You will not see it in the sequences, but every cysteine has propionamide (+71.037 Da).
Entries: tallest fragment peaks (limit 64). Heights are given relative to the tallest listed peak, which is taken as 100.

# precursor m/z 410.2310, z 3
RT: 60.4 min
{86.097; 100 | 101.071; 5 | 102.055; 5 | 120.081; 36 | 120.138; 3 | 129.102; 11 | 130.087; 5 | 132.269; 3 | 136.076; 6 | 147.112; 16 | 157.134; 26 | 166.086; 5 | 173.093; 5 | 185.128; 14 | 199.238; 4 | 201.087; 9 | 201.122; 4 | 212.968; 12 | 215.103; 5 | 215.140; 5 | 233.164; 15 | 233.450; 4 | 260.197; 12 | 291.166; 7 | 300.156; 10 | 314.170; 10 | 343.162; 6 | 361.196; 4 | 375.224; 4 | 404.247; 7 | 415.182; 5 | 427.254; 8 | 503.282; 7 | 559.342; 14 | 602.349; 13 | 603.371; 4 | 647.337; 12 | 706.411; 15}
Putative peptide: AEVDLVVQDLK
Match confidence: firm, 99%
Mods: none | Elemental formula: C54H93N13O19 | Error: +0.1 ppm | Intensity explained: 52% | Species: Bos taurus | Stretches of unproven order: A1-E2, L5-V6
Assigned peaks:
mz,ion
86.10,immonium L/I
101.07,immonium Q
102.06,immonium E
129.10,y1-H2O
130.09,y1-NH3
147.11,y1
173.09,a2
201.09,b2
215.10,int(VD)
260.20,y2
300.16,b3
343.16,int(VQD)
375.22,y3
415.18,b4
427.25,int(VDLV)
503.28,y4
602.35,y5

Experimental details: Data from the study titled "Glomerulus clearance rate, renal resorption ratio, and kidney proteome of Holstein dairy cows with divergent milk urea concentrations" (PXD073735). The sample analysed here came from Bos taurus. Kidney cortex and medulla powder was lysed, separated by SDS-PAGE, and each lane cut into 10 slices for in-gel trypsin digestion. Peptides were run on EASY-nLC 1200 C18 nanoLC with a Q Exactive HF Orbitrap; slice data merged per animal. Recorded for this sample: strain: German Holstein; material: kidney cortex and medulla; medium: total mixed ration, 15% crude protein. Digestion was done with trypsin. The experiment used Q Exactive HF as its mass spectrometer.